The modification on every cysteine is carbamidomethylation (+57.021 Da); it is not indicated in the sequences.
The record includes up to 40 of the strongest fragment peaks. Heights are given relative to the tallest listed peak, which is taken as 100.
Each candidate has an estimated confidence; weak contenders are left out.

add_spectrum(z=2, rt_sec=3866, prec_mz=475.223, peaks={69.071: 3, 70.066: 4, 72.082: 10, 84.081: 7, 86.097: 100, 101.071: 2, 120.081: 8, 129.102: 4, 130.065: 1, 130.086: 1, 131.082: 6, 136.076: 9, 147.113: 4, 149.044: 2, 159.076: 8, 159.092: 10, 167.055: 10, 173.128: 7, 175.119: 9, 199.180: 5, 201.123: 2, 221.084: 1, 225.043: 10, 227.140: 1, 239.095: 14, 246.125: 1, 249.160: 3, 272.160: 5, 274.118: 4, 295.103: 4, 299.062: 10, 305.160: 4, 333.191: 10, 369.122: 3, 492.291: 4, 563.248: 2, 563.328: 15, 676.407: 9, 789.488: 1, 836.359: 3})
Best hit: ISWDDWK
Confidence: very strong
PTMs: none; Calculated mass: 948.4341 Da; Matched intensity: 49%; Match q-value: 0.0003
Fragment matches: imm. L/I 86.097, imm. W 159.092, y2 333.191, a2 173.128, imm. K-NH3 84.081, y1-H2O 129.102, y1 147.113, int(SW) 274.118, y6 836.359, y4 563.248, b2 201.123, y1-NH3 130.086, int(SW-CO) 246.125

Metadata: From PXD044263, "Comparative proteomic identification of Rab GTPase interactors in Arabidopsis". Taxon: Arabidopsis thaliana. Sample conditions: strain: Col-0; material: roots; treatment: naphthyl acetic acid; dose: 5 µM; time: 3 days after treatment (17 days growth); medium: 0.3x Murashige and Skoog, 1% sucrose, liquid; extract: anti-GFP co-immunoprecipitation of crosslinked microsomes. Protein digestion was performed with trypsin. Measurements were performed with Q Exactive as the instrument.